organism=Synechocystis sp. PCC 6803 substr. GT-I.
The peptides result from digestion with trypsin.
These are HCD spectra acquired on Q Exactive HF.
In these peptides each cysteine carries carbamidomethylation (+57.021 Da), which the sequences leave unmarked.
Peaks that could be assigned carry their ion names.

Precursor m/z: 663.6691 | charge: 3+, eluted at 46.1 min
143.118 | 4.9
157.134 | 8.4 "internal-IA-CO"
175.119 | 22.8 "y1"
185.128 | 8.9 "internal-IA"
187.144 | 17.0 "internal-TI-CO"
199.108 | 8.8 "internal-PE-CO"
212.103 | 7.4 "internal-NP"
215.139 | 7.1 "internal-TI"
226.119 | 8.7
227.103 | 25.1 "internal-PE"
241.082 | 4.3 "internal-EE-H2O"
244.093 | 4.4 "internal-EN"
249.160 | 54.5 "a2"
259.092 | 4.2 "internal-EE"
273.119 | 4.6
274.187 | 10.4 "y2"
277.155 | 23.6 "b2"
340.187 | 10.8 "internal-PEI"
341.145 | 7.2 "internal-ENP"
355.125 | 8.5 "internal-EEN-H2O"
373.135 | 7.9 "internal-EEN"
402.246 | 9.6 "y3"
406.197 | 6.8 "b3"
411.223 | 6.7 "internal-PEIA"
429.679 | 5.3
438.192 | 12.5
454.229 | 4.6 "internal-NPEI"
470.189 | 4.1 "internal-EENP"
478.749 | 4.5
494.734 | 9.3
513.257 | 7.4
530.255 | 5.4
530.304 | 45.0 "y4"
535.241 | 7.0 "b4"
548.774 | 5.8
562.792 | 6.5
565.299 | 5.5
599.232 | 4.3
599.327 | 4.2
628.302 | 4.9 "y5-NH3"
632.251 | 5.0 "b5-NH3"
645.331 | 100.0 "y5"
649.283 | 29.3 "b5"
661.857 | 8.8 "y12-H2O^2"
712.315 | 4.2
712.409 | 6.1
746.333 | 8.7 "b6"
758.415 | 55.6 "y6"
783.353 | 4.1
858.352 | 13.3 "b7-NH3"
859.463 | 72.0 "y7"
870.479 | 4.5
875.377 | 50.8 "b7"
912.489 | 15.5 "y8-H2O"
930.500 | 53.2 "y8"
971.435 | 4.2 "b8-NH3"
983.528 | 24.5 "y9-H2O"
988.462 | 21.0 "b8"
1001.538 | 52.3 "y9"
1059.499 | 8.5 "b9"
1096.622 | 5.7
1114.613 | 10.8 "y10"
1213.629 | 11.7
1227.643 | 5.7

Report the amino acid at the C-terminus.
Arginine, symbol R.

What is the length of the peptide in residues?
Peptide length = 17 residues.

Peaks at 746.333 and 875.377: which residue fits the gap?
The two peaks differ by 129.044; this matches glutamate (E), residue mass 129.043.

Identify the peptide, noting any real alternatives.
YLEENPEIAATIDQQVR (very high)

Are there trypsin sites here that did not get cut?
Count: 0.